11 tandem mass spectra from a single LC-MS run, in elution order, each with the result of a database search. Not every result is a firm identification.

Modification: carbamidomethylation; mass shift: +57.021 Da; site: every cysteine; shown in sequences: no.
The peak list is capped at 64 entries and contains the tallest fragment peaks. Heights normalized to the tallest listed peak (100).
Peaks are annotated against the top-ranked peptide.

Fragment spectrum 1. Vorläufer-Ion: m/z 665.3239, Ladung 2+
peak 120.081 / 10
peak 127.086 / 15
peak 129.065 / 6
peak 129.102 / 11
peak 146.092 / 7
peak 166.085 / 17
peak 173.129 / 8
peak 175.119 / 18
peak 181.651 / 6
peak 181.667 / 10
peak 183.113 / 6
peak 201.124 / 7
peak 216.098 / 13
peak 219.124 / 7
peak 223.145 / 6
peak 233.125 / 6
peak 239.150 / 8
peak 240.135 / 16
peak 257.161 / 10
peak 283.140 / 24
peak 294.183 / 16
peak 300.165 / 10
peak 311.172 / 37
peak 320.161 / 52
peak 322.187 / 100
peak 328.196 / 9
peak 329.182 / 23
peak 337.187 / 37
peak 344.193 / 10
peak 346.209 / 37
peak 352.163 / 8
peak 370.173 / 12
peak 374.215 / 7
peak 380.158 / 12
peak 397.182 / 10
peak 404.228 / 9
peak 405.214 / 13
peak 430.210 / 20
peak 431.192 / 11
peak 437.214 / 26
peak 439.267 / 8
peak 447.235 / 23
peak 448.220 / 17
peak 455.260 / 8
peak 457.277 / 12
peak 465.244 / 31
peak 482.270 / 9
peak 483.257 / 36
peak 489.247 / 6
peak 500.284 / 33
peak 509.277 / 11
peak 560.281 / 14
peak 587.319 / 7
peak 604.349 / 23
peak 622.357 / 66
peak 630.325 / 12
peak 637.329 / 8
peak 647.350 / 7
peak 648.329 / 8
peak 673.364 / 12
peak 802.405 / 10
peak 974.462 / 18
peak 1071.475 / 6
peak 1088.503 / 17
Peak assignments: 129.07 -> b2, 175.12 -> y1, 337.19 -> y6 2+, 374.22 -> y3, 489.25 -> y4, 560.28 -> y5, 673.36 -> y6, 802.41 -> y7, 974.46 -> y9, 1071.48 -> y10-NH3, 1088.50 -> y10
Suggested sequence: AGINGDELADQAR
Chance of being right: 0.90
Species: Mycobacterium tuberculosis

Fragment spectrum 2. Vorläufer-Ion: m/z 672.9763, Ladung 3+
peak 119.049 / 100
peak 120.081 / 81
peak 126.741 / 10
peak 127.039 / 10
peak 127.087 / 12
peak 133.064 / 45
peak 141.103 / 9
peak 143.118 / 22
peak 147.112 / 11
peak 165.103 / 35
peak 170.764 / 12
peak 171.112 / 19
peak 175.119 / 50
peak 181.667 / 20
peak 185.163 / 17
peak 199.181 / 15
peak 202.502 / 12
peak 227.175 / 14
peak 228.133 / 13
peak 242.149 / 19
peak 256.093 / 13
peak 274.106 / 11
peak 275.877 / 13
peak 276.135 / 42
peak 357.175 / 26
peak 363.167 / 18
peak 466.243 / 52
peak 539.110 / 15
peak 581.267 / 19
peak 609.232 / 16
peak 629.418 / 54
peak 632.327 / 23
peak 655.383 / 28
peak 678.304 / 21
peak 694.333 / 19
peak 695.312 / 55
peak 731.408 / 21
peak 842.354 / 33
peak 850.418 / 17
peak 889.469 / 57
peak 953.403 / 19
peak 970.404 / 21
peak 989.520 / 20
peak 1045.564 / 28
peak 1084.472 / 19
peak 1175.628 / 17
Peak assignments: 120.08 -> imm F, 175.12 -> y1, 256.09 -> DGT-H2O internal, 274.11 -> DGT internal, 276.14 -> b2, 357.18 -> ALDG internal, 363.17 -> b3, 466.24 -> y4, 581.27 -> y5, 678.30 -> y12 2+, 695.31 -> y6, 842.35 -> y7, 970.40 -> y8
Suggested sequence: FQSALDGTLNQM[+15.9949]NN[+0.9840]GSFR
Chance of being right: 0.98
Species: Mycobacterium tuberculosis

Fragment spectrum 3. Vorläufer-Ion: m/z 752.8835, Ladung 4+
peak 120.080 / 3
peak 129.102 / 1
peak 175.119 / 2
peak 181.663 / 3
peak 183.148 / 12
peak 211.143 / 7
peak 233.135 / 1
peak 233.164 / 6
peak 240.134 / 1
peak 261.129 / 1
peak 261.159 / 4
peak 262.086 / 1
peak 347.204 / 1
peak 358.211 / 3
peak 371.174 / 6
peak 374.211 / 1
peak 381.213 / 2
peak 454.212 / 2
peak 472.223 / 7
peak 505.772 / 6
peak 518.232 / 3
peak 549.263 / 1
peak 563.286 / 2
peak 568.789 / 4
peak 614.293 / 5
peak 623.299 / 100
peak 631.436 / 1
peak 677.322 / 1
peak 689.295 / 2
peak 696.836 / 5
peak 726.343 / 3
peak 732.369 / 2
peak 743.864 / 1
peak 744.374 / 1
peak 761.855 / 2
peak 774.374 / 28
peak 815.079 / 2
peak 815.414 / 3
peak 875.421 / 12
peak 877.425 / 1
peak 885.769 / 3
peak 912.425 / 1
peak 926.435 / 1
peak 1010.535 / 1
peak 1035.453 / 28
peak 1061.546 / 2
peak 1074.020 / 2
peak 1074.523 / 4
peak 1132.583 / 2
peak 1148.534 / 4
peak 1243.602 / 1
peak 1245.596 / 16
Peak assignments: 175.12 -> y1, 240.13 -> b3, 505.77 -> y9 2+, 563.29 -> y10 2+, 726.34 -> y14 2+, 815.08 -> y24 3+, 815.41 -> y24 3+ isotope, 885.77 -> y26 3+, 1010.54 -> y9, 1074.02 -> y21 2+, 1074.52 -> b23-H2O 2+, 1245.60 -> b26-NH3 2+
Suggested sequence: AAPIPDPAKPDELAVAGPGDDPAEPDGIRR at M+1
Chance of being right: 0.90
Species: Mycobacterium tuberculosis

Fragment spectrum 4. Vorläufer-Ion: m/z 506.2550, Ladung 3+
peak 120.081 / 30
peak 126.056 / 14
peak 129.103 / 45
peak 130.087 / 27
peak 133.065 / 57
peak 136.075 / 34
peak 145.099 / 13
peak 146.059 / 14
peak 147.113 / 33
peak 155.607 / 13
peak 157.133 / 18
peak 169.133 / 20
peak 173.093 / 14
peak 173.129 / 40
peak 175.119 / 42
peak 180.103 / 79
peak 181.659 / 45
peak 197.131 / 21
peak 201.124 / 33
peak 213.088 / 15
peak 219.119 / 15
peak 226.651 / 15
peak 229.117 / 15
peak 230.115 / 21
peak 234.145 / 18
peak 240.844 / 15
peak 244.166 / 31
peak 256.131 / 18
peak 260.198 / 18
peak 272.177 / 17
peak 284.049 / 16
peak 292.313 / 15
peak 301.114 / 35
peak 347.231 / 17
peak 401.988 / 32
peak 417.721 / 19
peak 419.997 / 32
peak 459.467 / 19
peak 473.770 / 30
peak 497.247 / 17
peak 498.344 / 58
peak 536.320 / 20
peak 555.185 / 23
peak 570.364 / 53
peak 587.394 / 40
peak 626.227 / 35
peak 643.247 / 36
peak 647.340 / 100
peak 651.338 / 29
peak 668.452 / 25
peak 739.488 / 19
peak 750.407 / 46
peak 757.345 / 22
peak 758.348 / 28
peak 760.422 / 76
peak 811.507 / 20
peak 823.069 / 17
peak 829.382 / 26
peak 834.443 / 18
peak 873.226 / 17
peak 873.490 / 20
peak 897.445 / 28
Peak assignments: 129.10 -> y1-H2O, 130.09 -> y1-NH3, 147.11 -> y1, 201.12 -> y4-NH3 2+, 234.15 -> y2, 301.11 -> DNA internal, 347.23 -> y3, 555.19 -> b6-NH3, 626.23 -> b7-NH3, 643.25 -> b7, 647.34 -> y6, 760.42 -> y7, 873.49 -> y8
Suggested sequence: MGNPDGALIDNALSK at M+1
Chance of being right: 0.90
Species: Mycobacterium tuberculosis

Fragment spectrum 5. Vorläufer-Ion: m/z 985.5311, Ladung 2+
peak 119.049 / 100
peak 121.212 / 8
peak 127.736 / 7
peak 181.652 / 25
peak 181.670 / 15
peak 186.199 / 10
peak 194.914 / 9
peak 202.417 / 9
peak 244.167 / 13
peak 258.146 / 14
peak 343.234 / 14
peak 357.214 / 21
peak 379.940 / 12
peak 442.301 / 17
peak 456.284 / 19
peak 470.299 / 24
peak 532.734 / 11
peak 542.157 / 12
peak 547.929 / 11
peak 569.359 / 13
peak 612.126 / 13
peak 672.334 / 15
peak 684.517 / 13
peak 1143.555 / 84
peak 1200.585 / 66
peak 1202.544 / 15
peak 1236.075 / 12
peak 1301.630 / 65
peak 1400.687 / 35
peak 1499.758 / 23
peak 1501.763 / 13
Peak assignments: 244.17 -> a3, 258.15 -> TGV internal, 357.21 -> TGVV internal, 442.30 -> a5, 470.30 -> b5, 569.36 -> b6, 1143.56 -> y11, 1200.59 -> y12, 1301.63 -> y13, 1400.69 -> y14, 1499.76 -> y15
Suggested sequence: LTGVVVVTGPPTGGLTQCGR at M+1
Chance of being right: 0.90
Species: Mycobacterium tuberculosis

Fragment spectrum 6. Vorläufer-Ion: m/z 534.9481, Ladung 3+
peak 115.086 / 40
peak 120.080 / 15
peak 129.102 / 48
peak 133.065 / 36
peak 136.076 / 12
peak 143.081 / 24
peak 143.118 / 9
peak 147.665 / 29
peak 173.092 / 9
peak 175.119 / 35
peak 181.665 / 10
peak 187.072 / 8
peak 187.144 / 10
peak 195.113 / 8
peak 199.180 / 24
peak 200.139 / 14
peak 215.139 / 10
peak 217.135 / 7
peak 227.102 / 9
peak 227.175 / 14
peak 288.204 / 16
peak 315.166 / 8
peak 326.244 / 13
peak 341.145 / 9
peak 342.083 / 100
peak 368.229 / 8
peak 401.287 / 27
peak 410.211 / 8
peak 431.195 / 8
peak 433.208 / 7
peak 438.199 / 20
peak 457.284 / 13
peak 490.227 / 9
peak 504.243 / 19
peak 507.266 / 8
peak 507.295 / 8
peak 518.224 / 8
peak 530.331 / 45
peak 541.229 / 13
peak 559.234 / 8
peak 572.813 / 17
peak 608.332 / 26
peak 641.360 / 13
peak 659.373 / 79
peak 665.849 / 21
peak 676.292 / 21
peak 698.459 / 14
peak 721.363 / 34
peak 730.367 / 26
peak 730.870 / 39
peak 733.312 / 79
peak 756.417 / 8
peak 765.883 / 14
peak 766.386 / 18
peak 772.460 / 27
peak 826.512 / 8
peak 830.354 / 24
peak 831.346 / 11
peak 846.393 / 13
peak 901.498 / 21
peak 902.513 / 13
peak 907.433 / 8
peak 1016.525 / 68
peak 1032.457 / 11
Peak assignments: 175.12 -> y1, 199.18 -> a2, 227.18 -> b2, 326.24 -> b3, 433.21 -> y3, 457.28 -> b4, 504.24 -> y4, 676.29 -> y6, 733.31 -> y7, 846.39 -> y8, 1032.46 -> y10
Suggested sequence: LIVMIGEIGGDAEER at M+1
Chance of being right: 0.99
Species: Mycobacterium tuberculosis

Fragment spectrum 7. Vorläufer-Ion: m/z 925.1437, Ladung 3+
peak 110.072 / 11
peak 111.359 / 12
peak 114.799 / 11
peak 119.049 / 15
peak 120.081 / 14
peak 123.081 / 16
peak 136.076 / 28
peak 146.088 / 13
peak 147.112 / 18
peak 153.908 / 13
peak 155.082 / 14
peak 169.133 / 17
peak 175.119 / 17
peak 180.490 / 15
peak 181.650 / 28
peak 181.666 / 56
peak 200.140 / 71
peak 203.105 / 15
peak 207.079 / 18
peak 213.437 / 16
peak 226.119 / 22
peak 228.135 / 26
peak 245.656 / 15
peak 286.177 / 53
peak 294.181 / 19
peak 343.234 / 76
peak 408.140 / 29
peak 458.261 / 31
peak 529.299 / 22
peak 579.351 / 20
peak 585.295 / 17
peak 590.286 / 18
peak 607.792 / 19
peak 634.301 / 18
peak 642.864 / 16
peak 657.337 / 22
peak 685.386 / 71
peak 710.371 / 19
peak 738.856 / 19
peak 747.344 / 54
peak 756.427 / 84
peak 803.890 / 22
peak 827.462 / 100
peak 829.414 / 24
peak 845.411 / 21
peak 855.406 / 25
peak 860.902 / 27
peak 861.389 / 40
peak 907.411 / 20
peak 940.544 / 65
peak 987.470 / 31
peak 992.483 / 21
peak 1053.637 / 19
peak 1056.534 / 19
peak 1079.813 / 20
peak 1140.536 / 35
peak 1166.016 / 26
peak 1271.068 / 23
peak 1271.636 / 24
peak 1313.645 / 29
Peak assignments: 110.07 -> imm H, 136.08 -> imm Y, 147.11 -> y1, 200.14 -> a2, 226.12 -> PAG internal, 228.14 -> b2, 343.23 -> y3, 408.14 -> YED internal, 458.26 -> y4, 529.30 -> y5, 607.79 -> b13 2+, 657.34 -> b14 2+, 685.39 -> y7, 738.86 -> b15 2+, 756.43 -> y8, 827.46 -> y9, 860.90 -> b17 2+, 940.54 -> y10, 1053.64 -> y11, 1056.53 -> b11, 1140.54 -> b12-NH3, 1313.65 -> b14
Suggested sequence: NLPAGHGLN[-17.0265]AQTGVYEDLLAAGVADPVK
Chance of being right: 0.55
Also possible: NLPAGHGLNAQ[-17.0265]TGVYEDLLAAGVADPVK (0.10)

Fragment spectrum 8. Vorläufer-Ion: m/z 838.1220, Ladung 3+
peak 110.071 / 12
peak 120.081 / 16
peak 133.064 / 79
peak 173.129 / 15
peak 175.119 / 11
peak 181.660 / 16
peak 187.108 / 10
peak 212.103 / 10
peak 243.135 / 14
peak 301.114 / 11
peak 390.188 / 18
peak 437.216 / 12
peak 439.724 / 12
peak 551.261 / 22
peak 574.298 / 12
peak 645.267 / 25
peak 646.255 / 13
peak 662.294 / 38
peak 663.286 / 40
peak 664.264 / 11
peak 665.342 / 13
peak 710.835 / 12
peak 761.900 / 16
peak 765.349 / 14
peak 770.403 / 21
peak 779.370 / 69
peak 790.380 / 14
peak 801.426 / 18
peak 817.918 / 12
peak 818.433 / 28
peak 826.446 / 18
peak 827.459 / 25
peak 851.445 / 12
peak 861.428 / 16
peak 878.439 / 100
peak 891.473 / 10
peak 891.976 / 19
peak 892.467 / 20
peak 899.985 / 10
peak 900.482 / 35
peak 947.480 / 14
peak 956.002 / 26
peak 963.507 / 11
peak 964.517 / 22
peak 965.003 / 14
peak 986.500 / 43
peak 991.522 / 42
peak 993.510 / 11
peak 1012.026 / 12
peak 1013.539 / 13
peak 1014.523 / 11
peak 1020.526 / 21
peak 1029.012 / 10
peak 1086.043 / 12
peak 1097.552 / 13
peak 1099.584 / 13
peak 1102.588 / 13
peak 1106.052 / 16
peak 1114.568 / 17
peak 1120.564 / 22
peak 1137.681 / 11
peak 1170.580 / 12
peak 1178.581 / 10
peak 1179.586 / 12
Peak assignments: 175.12 -> y1, 574.30 -> y6, 801.43 -> y9, 892.47 -> y20 2+, 986.50 -> y12, 1012.03 -> y23-H2O 2+, 1099.58 -> y13
Suggested sequence: KLSAASVAVADLASQLGGAGGLGDAVGR at M+1
Chance of being right: 0.60

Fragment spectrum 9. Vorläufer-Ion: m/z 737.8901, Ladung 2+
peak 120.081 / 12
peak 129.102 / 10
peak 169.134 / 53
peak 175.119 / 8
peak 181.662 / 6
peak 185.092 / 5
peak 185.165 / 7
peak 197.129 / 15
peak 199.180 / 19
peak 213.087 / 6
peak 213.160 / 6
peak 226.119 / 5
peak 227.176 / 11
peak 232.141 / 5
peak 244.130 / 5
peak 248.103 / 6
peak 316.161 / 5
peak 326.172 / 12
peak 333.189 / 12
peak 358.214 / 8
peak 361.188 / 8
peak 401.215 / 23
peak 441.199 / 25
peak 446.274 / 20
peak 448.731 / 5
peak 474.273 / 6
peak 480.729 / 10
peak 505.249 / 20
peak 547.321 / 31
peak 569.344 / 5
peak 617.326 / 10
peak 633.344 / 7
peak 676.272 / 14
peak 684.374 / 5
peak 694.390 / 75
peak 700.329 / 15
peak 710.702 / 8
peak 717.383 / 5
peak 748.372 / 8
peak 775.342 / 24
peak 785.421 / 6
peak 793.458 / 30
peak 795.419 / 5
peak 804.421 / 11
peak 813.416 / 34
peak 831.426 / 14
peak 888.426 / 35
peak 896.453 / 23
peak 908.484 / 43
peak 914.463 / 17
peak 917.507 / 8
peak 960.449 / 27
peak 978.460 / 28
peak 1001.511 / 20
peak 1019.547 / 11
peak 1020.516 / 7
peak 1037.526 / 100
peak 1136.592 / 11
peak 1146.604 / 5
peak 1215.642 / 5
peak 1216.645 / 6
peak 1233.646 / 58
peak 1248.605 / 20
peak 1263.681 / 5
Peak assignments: 175.12 -> y1, 199.18 -> a2, 227.18 -> b2, 401.22 -> y3, 446.27 -> a4, 474.27 -> b4, 569.34 -> b5-H2O, 676.27 -> y5, 775.34 -> y6, 888.43 -> y7, 1001.51 -> y8, 1248.61 -> y10
Suggested sequence: LLGW[+3.9949]LLVCDPER
Chance of being right: 0.90
Species: Mycobacterium tuberculosis

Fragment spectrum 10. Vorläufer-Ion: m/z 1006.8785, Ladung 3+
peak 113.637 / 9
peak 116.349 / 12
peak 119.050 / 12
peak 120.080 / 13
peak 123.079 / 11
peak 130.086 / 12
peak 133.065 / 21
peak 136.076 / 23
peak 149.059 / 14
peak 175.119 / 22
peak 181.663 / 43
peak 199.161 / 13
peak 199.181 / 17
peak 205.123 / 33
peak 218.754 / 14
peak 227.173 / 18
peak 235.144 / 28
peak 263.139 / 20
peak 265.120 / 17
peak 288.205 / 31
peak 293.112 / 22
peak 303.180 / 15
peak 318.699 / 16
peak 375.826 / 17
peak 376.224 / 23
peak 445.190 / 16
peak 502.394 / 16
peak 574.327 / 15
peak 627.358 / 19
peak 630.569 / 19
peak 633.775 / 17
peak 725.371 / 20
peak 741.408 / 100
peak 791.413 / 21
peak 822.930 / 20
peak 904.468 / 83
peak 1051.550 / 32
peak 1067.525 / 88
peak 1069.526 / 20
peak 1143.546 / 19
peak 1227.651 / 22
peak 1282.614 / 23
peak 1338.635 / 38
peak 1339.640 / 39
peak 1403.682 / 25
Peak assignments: 136.08 -> imm Y, 175.12 -> y1, 235.14 -> a2, 263.14 -> b2, 303.18 -> y3, 376.22 -> b3, 627.36 -> y7, 741.41 -> y9, 904.47 -> y10, 1067.53 -> y11, 1338.64 -> y14, 1339.64 -> y14 isotope
Suggested sequence: VYLLDDALKPVPVGVVGDVYYGGGPAVGAR at M+2
Chance of being right: 0.90
Species: Mycobacterium tuberculosis

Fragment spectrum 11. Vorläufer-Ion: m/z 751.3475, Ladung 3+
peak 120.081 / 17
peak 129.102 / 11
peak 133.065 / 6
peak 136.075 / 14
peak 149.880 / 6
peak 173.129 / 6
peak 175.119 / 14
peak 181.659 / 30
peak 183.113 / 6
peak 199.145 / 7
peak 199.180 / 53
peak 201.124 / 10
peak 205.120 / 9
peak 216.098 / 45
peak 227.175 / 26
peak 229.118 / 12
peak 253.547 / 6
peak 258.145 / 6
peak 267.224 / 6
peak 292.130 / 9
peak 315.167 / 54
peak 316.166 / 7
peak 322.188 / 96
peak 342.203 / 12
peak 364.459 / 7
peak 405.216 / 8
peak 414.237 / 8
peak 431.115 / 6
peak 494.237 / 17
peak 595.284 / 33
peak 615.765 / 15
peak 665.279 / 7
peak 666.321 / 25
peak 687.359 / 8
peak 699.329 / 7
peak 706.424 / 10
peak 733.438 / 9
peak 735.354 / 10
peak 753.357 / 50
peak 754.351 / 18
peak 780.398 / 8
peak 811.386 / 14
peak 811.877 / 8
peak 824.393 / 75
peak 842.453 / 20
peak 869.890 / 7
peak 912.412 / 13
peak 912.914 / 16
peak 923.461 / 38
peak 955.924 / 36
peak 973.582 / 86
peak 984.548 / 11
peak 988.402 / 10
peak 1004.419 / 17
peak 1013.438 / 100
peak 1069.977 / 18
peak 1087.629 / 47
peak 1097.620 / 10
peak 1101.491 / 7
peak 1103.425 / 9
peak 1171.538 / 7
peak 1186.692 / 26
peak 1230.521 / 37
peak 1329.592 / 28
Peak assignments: 120.08 -> imm F, 175.12 -> y1, 199.15 -> VV internal, 199.18 -> a2, 201.12 -> LD-CO internal, 227.18 -> b2, 229.12 -> LD internal, 258.15 -> VAS internal, 322.19 -> y2, 342.20 -> b3, 494.24 -> y4, 595.28 -> y5, 666.32 -> y6, 735.35 -> y7-H2O, 753.36 -> y7, 811.39 -> y15 2+, 824.39 -> y8, 912.41 -> y17 2+, 912.91 -> y17 2+ isotope, 923.46 -> y9, 955.92 -> y18 2+, 1004.42 -> y19-H2O 2+, 1013.44 -> y19 2+, 1069.98 -> y20 2+, 1230.52 -> b11, 1329.59 -> b12
Suggested sequence: LLDSSDEFTAEVVASATGDFR + a sodium ion in place of a proton (+21.982 Da) (site open)
Chance of being right: 0.90
Species: Mycobacterium tuberculosis

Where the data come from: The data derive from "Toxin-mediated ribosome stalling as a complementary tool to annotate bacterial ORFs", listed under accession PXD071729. Sample organism: Mycobacterium tuberculosis H37Rv. Digestion was done with trypsin. Spectra were acquired on Orbitrap Eclipse.